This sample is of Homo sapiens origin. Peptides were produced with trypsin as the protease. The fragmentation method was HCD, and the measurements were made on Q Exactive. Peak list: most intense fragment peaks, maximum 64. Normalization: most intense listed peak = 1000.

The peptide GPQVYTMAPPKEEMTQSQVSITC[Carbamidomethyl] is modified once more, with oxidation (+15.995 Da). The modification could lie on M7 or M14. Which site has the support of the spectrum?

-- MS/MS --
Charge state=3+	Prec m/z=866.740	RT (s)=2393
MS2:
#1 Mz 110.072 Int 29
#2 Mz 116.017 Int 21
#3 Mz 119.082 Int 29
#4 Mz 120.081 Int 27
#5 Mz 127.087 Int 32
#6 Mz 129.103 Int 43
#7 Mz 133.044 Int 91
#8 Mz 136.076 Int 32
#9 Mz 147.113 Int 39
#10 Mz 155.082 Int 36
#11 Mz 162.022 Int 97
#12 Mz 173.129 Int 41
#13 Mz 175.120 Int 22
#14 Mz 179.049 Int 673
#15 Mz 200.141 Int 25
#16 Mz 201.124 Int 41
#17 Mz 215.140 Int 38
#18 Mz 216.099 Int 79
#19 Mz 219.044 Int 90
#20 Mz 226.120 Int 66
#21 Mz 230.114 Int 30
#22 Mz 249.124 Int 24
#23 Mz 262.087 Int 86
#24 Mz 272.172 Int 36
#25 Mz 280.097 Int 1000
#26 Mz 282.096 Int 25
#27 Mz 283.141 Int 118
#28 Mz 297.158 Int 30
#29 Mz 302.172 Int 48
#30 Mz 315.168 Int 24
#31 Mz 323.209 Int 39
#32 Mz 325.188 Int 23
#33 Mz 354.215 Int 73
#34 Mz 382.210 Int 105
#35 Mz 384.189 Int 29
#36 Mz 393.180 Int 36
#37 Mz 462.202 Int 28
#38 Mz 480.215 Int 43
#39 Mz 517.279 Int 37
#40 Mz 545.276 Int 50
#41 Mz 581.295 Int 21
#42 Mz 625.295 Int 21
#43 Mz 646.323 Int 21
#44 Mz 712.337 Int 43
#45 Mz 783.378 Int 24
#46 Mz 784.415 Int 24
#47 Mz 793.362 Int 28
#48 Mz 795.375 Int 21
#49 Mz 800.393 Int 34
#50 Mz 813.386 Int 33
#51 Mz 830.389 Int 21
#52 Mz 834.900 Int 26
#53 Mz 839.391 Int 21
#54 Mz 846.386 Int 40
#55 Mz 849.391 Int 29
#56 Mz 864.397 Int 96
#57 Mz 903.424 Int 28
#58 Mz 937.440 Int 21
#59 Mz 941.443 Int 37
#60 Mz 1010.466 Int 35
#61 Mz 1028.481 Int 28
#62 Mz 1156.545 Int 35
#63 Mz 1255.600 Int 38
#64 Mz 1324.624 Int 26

Placement on M7 fits b7 at 793.362, b8 at 864.397 and y16^2 at 903.424; placement on M14 does not. The position is M7, as in GPQVYTM[Oxidation]APPKEEMTQSQVSITC[Carbamidomethyl].

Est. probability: 99%
Interpreted peaks: y1 = 179.049, y2 = 280.097, y3 = 393.180, y4 = 480.215, y16^2 = 903.424, b2 = 155.082, b3 = 283.141, b4 = 382.210, b5 = 545.276, b6 = 646.323, b7 = 793.362, b8 = 864.397, b18^2 = 1010.466, y2-H2O = 262.087, y4-H2O = 462.202, b8-CH4SO = 800.393, b8-H2O = 846.386, b17-H2O^2 = 937.440, a2 = 127.087, a4 = 354.215, a5 = 517.279, internal SI-CO = 173.129, internal SI = 201.124, internal IT = 215.140, internal QS = 216.099, internal PQ = 226.120, internal TQ = 230.114, internal SQV-H2O = 297.158, internal SIT = 302.172, internal SQV = 315.168, internal PPK = 323.209, internal PQV = 325.188, internal PPKEE = 581.295, internal PPKEEM = 712.337, imm. C(cam) = 133.044, imm. Y = 136.076